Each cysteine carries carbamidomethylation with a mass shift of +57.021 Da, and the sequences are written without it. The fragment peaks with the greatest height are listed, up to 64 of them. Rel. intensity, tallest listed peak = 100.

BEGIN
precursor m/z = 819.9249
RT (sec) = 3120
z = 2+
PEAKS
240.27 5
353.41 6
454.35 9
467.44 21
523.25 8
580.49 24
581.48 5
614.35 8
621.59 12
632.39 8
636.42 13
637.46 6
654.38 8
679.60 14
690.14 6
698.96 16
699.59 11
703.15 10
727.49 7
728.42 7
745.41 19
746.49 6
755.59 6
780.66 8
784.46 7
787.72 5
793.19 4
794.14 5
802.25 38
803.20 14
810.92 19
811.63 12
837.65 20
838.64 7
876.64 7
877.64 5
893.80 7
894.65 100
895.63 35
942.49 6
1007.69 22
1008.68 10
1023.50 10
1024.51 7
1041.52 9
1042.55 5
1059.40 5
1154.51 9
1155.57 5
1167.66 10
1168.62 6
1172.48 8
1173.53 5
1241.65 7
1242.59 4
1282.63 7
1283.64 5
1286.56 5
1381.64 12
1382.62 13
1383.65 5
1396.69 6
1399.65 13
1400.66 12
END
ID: EINDCIGGTVLNISK[Label:13C(6)] - confident
Monoisotopic mass: 1637.8390 Da | Explained intensity: 72% | Backbone bonds with an ion: 13 of 14 | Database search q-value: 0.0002 | Organism: Homo sapiens | Stretches of unproven order: S14-K15
Peak annotations: 240.27: y2, 353.41: y3, 467.44: y4, 580.49: y5, 679.60: y6, 780.66: y7, 837.65: y8, 894.65: y9, 1007.69: y10, 1167.66: y11, 1282.63: y12, 1396.69: y13, 698.96: y13^2, 755.59: y14^2, 632.39: b5, 745.41: b6, 802.25: b7, 1286.56: b12, 1399.65: b13, 876.64: y9-H2O, 454.35: b4-H2O, 614.35: b5-H2O, 727.49: b6-H2O, 728.42: b6-NH3, 784.46: b7-H2O, 942.49: b9-H2O, 1041.52: b10-H2O, 810.92: p-H2O^2, 581.48: y5 13C, 746.49: b6 13C, 803.20: b7 13C, 838.64: y8 13C, 895.63: y9 13C, 1008.68: y10 13C, 1168.62: y11 13C, 1283.64: y12 13C, 1400.66: b13 13C

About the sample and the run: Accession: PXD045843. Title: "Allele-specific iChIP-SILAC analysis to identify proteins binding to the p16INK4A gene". Taxon: Homo sapiens. Insertional ChIP (iChIP) was used to identify proteins binding to the p16INK4A gene in the human colon cancer cell line HCT116. A LexA-binding element was knocked into the p16INK4A promoter, a 3xFLAG-tagged LexA DNA-binding domain was expressed, and heavy and light SILAC-labelled cells were mixed, immunoprecipitated with anti-FLAG and analysed by LC-MS/MS. Digestion was done with trypsin. Instrument: LTQ Orbitrap Velos (fragmentation by CID). MS2 resolution: low (0.5 m/z tolerance).